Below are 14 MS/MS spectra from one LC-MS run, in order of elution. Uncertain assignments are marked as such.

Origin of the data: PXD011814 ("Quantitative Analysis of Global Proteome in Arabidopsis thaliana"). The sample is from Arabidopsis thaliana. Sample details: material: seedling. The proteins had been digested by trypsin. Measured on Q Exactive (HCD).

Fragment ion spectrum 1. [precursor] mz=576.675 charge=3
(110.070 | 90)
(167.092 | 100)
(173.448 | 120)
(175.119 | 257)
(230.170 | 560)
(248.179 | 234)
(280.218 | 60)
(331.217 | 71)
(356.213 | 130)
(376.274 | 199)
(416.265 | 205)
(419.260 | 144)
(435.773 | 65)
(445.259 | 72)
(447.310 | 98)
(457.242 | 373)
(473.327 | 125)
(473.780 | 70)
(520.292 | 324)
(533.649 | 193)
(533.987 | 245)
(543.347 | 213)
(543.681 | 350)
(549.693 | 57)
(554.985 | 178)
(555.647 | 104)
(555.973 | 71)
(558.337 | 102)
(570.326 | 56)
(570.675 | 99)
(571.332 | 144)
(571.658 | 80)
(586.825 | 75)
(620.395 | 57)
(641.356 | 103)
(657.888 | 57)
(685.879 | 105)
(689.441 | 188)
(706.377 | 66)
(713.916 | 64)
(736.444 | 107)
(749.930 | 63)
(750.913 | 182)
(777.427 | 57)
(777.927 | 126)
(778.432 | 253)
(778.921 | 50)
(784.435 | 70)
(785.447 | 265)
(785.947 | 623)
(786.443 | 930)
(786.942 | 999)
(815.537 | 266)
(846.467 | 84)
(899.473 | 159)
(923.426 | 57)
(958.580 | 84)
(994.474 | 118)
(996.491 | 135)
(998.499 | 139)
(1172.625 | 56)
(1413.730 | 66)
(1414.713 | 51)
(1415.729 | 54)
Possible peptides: not identified

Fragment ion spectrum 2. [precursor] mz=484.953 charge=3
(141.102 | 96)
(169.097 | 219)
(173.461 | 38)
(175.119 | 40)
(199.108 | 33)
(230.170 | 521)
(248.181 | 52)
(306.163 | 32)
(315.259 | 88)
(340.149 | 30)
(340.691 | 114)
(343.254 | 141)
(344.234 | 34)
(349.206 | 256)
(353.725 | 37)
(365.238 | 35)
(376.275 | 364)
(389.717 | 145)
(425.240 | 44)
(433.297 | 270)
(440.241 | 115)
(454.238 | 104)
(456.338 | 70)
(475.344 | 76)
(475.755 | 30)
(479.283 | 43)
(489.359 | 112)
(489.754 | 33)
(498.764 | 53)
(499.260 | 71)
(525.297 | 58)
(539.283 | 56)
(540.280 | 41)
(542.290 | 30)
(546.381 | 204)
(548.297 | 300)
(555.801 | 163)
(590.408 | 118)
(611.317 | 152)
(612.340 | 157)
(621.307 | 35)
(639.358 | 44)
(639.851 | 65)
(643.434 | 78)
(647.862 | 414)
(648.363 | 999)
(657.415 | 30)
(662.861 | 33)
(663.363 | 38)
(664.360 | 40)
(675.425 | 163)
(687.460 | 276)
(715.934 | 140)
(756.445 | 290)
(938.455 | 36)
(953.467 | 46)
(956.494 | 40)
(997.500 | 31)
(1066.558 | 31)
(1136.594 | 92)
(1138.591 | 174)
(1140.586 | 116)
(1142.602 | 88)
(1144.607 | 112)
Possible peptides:
1. (tmt)-IIGQDEAVK(tmt) plus a sodium ion in place of a proton (+21.982 Da), site not determined - 90%
Peaks accounted for:
y(1)	376.275
y(2)	475.344
y(3)	546.381
y(4)²⁺	349.206
y(7)²⁺	499.260
y(8)²⁺	555.801
b(1)	343.254
b(2)	456.338
b(5)	756.445
y(4)-NH3²⁺	340.691
a(1)	315.259
cleaved tag	230.170

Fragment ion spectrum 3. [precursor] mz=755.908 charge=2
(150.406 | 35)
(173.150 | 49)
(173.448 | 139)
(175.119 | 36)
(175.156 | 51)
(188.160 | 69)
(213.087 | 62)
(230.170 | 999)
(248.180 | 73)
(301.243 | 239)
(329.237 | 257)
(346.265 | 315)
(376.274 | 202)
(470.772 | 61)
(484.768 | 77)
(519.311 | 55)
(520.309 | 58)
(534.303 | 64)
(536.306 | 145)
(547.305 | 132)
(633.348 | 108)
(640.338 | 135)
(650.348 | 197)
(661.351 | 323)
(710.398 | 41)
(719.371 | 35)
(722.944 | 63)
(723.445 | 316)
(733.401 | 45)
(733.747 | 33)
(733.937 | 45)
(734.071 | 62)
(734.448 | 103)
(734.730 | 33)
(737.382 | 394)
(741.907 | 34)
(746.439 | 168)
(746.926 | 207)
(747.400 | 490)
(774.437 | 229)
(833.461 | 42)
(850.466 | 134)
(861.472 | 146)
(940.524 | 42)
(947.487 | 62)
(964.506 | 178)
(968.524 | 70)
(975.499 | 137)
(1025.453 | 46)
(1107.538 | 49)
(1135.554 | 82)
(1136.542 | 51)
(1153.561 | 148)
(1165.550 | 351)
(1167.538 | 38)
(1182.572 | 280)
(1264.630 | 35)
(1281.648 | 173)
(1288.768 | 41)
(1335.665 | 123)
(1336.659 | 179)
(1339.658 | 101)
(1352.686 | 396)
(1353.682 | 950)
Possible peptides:
1. (tmt)-VW(diox)NLSNC(cam)K(tmt) - 90%
Share of listed intensity explained: 54%
Order taken from the database: none
Peaks accounted for:
y(1)	376.274
y(2)	536.306
y(3)	650.348
y(4)	737.382
y(5)	850.466
y(6)	964.506
y(7)	1182.572
b(1)	329.237
b(2)	547.305
b(3)	661.351
b(4)	774.437
b(5)	861.472
b(6)	975.499
b(7)	1135.554
y(4)-H2O	719.371
y(6)-NH3	947.487
y(7)-NH3	1165.550
a(1)	301.243
a(2)	519.311
a(3)	633.348
a(4)	746.439
a(7)	1107.538
precursor-NH3²⁺	747.400
cleaved tag	230.170

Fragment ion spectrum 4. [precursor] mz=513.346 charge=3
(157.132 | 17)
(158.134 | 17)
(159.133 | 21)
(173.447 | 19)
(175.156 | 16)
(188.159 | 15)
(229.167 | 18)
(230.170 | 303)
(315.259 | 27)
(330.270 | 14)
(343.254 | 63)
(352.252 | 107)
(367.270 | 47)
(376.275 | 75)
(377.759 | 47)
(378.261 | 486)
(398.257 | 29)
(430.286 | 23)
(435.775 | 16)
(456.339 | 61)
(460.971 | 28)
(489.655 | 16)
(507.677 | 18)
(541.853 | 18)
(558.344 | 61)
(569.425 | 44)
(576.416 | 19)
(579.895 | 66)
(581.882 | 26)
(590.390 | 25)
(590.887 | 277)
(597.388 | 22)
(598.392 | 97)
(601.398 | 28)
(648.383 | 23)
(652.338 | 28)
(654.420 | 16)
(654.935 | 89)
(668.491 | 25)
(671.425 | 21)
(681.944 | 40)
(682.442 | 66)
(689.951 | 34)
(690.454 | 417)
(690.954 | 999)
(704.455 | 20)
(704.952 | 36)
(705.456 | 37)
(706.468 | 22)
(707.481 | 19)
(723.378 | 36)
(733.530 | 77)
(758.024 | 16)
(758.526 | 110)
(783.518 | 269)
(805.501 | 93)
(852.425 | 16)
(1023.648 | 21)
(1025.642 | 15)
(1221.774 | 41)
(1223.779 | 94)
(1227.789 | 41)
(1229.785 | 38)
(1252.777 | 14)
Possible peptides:
1. (tmt)-LLLVDK(tmt)K(tmt), carrying a sodium ion in place of a proton (+21.982 Da) at an undetermined site - 40%
Peaks accounted for:
y(1)	376.275
y(2)	733.530
y(2)²⁺	367.270
y(3)²⁺	435.775
y(5)²⁺	541.853
y(6)²⁺	598.392
b(1)	343.254
b(2)	456.339
b(3)	569.425
b(4)	668.491
b(5)	805.501
b(6)²⁺	581.882
a(1)	315.259
cleaved tag	230.170

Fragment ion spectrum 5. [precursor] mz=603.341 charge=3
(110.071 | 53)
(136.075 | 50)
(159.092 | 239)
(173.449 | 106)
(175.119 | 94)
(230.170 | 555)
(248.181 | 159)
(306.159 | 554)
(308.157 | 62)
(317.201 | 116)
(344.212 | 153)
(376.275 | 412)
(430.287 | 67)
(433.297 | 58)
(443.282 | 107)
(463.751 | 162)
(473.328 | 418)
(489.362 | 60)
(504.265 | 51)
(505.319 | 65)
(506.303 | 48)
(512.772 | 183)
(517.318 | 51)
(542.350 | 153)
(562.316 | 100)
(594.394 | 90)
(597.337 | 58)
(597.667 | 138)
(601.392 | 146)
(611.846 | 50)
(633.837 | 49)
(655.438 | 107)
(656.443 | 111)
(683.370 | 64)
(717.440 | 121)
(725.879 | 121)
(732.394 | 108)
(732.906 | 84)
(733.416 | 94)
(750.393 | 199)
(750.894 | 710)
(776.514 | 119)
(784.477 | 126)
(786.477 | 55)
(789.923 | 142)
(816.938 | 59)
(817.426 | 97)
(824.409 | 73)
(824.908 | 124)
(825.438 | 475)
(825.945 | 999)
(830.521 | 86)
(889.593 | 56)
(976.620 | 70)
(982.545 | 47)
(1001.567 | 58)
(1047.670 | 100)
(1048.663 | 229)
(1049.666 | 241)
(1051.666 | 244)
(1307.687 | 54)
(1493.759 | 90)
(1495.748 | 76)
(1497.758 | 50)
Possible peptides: no confident match

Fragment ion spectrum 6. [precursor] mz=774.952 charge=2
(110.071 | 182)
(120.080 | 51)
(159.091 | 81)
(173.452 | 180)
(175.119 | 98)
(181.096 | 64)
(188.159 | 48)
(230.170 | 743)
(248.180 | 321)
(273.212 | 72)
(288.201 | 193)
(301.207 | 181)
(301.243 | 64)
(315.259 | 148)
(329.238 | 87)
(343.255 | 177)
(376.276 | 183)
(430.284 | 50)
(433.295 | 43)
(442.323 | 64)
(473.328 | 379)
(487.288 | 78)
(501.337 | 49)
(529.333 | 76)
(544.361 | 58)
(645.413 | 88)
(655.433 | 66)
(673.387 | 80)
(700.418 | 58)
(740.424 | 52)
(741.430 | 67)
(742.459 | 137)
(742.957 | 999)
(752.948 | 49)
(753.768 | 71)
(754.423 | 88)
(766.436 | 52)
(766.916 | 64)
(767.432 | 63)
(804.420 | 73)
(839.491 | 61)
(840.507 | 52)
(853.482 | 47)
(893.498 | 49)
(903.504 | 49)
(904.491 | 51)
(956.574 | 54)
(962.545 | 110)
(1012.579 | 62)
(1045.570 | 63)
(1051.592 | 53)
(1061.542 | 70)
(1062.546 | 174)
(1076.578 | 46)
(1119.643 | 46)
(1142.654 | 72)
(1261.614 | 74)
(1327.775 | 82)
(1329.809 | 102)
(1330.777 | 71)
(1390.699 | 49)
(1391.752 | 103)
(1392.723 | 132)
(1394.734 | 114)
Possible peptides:
1. (tmt)-IWM(ox)QVTAPK(tmt) at M+1 - 98%
Share of listed intensity explained: 45%
Order taken from the database: M3-Q4
Peaks accounted for:
y(1)	376.276
y(2)	473.328
y(3)	544.361
y(4)	645.413
b(1)	343.255
b(2)	529.333
b(4)	804.420
b(5)	903.504
b(4)-CH4SO	740.424
a(1)	315.259
a(2)	501.337
precursor-CH4SO²⁺	742.459
imm(W)	159.091
cleaved tag	230.170
b(4)-CH4SO 13C	741.430
precursor-CH4SO²⁺ 13C	742.957

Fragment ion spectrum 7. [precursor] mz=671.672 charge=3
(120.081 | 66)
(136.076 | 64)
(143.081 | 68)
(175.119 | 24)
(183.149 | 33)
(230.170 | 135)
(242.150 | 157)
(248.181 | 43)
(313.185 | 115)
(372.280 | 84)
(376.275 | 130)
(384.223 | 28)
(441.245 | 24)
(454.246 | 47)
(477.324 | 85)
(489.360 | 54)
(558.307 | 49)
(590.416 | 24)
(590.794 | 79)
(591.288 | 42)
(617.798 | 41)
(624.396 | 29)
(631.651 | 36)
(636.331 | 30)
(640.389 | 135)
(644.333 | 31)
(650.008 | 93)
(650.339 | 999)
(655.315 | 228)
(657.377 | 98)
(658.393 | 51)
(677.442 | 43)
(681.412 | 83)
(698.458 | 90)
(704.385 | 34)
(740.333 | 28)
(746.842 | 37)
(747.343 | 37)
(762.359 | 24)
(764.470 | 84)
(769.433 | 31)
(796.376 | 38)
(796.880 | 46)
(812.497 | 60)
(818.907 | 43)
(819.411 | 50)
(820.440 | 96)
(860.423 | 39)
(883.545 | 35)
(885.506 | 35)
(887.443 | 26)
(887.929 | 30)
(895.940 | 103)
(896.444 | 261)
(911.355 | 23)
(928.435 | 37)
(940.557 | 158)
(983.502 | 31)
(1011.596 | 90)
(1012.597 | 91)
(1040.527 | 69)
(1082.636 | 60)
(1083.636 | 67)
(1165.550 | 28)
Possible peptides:
1. (tmt)-M(ox)IVDEGSEGFGFTK(tmt) plus a sodium ion in place of a proton (+21.982 Da), site not determined - 90%
Peaks accounted for:
y(1)	376.275
y(2)	477.324
y(3)	624.396
y(4)	681.412
y(6)	885.506
y(9)²⁺	590.794
y(10)²⁺	655.315
y(12)²⁺	762.359
y(13)²⁺	818.907
b(4)	704.385
b(4)-CH4SO	640.389
b(5)-CH4SO	769.433
precursor-CH4SO³⁺	650.339
imm(F)	120.081
cleaved tag	230.170
y(13)²⁺ 13C	819.411

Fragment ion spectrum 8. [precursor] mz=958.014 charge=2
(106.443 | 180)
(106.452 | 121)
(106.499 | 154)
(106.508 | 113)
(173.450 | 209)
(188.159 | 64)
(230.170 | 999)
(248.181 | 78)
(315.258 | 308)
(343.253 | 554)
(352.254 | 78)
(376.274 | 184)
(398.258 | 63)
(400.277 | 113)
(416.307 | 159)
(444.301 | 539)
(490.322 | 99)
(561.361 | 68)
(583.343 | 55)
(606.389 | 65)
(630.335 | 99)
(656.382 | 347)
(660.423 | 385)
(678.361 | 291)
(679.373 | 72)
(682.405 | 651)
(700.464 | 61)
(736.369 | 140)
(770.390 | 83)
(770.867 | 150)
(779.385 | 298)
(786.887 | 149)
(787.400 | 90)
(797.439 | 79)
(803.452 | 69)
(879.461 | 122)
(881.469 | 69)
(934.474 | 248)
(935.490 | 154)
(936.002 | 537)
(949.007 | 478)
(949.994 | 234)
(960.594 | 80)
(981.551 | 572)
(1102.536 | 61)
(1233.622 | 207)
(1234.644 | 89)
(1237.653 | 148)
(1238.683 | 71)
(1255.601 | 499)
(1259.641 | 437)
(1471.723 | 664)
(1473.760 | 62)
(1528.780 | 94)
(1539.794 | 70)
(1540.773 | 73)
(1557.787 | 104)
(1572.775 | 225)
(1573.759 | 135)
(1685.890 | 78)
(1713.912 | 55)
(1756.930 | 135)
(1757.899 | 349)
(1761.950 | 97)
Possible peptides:
1. (tmt)-LTPDYDALDVANK(tmt) plus a sodium ion in place of a proton (+21.982 Da), site not determined - 90%
Peaks accounted for:
y(1)	376.274
y(2)	490.322
y(3)	561.361
y(4)	660.423
y(5)	797.439
y(7)	981.551
y(9)	1259.641
y(9)²⁺	630.335
y(11)	1471.723
y(11)²⁺	736.369
y(12)	1572.775
y(12)²⁺	786.887
b(1)	343.253
b(2)	444.301
b(4)	656.382
b(6)	934.474
b(9)	1255.601
a(1)	315.258
a(2)	416.307
precursor-H2O²⁺	949.007
cleaved tag	230.170

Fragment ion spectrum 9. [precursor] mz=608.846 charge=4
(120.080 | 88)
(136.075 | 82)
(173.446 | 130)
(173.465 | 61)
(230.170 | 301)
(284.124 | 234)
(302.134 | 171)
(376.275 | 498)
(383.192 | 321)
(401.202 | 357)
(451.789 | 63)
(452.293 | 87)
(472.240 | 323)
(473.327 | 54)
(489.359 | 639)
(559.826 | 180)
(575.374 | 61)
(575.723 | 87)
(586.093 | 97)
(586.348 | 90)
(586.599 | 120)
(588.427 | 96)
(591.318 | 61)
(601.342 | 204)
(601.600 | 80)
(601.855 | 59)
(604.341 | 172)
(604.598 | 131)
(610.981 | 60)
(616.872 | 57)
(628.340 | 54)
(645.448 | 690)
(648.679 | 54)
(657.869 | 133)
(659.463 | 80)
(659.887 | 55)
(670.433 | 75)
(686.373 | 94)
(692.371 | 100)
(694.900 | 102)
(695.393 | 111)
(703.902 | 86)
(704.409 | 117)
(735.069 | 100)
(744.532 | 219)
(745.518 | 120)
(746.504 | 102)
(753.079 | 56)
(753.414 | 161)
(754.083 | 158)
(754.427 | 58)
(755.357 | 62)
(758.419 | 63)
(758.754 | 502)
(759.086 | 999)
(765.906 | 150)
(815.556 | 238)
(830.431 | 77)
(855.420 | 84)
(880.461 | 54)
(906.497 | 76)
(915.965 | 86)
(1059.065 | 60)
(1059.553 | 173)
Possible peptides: unidentified

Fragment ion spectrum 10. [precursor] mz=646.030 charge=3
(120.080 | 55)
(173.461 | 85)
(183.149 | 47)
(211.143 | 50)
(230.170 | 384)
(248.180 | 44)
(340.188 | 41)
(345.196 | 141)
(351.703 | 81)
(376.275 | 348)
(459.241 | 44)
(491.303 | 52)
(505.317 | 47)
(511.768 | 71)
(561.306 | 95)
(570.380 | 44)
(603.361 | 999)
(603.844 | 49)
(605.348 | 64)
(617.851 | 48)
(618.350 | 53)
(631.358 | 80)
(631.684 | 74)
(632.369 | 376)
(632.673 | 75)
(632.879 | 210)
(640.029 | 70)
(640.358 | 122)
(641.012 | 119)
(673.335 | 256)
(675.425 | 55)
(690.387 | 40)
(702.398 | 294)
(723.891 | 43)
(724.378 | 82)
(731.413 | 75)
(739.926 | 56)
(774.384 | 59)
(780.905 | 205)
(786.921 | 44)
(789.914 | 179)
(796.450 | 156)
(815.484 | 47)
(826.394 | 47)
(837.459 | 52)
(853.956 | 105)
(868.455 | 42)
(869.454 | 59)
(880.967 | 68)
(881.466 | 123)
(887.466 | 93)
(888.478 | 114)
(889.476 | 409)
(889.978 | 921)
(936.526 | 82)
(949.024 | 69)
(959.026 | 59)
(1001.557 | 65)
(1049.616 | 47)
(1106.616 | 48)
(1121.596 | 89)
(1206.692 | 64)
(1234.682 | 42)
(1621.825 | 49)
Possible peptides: no confident match

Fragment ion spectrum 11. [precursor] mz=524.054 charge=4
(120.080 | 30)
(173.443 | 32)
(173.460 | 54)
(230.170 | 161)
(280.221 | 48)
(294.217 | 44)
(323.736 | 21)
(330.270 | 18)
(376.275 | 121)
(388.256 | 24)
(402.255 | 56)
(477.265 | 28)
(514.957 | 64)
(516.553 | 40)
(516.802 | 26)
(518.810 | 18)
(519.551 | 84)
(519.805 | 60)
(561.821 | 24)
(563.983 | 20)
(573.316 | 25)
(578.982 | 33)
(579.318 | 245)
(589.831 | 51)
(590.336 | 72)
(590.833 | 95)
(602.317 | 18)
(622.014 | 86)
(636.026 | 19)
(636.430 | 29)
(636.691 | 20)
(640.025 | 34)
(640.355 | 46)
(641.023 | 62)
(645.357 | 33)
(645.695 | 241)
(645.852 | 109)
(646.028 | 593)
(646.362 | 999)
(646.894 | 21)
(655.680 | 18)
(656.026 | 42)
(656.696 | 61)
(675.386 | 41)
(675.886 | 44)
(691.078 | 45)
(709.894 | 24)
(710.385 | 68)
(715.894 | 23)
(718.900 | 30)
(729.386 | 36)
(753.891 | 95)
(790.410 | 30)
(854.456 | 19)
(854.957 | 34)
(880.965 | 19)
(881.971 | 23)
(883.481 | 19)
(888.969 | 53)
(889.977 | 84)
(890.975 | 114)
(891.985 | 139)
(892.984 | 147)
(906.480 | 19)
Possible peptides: no reliable match

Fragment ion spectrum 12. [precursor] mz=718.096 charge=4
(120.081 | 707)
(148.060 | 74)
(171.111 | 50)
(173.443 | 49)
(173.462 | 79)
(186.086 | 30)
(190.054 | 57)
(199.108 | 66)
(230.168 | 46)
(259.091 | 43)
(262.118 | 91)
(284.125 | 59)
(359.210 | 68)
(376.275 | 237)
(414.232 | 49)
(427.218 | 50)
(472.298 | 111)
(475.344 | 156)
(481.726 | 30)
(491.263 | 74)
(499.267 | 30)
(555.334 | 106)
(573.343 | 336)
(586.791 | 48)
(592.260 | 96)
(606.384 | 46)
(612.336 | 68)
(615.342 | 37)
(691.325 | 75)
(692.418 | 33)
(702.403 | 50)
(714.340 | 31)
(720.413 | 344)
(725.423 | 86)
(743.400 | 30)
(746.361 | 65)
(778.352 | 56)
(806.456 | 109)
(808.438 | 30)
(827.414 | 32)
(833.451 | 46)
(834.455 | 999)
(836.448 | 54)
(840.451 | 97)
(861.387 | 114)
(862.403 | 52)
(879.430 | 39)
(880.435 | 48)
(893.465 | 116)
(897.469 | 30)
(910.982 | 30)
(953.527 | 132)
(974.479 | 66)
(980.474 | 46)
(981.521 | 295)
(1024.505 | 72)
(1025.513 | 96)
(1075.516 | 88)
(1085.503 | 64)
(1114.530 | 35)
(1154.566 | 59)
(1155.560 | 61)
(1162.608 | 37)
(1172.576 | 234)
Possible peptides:
1. (tmt)-C(cam)SDVSTTIDSSLTM(ox)VMGDDMVK(tmt) at M+3 - 80%
2. (tmt)-C(cam)SDVSTTIDSSLTMVM(ox)GDDMVK(tmt) at M+3 - 5%
The fragments leave the site open.
Peaks accounted for, assuming the first:
y(1)	376.275
y(2)	475.344
y(3)	606.384
y(5)	836.448
y(6)	893.465
y(7)	1024.505
b(3)	592.260
b(4)	691.325
b(5)	778.352
b(7)	980.474
b(6)-H2O	861.387
b(8)-H2O	1075.516
y(7) 13C	1025.513

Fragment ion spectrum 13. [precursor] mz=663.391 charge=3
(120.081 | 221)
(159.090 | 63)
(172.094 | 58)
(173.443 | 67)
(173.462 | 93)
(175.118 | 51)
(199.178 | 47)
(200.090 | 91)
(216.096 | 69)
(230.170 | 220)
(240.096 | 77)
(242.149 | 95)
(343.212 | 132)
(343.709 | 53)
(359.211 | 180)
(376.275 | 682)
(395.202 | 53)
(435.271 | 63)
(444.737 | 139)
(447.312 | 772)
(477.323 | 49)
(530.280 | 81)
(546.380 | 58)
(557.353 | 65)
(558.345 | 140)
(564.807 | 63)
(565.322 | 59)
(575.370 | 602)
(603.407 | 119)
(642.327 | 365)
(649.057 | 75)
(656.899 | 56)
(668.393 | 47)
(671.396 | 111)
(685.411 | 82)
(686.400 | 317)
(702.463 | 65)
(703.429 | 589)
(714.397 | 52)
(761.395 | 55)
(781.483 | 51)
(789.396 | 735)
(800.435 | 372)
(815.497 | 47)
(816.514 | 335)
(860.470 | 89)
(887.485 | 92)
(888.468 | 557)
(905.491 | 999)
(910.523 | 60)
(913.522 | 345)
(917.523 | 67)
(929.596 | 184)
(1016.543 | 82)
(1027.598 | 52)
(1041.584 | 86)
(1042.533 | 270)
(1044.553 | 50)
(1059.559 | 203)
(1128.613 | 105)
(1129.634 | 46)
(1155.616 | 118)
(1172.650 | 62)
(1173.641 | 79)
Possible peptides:
1. (tmt)-DGK(tmt)VSQLEHVFIR at M+2 - 85%
Share of listed intensity explained: 14%
Order taken from the database: D1-V4, H9-V10, F11-I12
Peaks accounted for:
y(1)	175.118
y(3)	435.271
y(5)	671.396
y(6)	800.435
y(7)	913.522
y(8)	1041.584
y(9)	1128.613
y(9)²⁺	564.807
imm(F)	120.081
cleaved tag	230.170

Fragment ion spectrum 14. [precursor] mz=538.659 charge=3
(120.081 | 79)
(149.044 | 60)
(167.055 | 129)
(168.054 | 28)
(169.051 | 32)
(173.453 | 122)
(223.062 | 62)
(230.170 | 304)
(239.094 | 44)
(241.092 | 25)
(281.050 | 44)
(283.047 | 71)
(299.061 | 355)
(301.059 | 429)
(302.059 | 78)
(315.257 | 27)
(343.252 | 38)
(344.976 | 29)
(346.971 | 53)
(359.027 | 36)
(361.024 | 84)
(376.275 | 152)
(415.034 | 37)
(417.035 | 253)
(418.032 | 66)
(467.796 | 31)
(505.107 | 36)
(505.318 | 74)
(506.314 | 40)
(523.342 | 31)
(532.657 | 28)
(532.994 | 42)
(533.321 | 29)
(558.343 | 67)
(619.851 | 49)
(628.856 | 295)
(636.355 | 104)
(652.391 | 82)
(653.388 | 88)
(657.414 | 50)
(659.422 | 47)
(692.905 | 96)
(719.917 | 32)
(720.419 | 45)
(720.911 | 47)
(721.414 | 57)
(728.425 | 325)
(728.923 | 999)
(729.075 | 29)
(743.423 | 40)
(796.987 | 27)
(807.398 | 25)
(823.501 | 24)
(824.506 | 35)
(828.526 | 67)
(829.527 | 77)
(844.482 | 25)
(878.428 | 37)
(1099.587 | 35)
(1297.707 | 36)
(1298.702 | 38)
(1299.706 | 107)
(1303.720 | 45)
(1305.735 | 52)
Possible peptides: no peptide assigned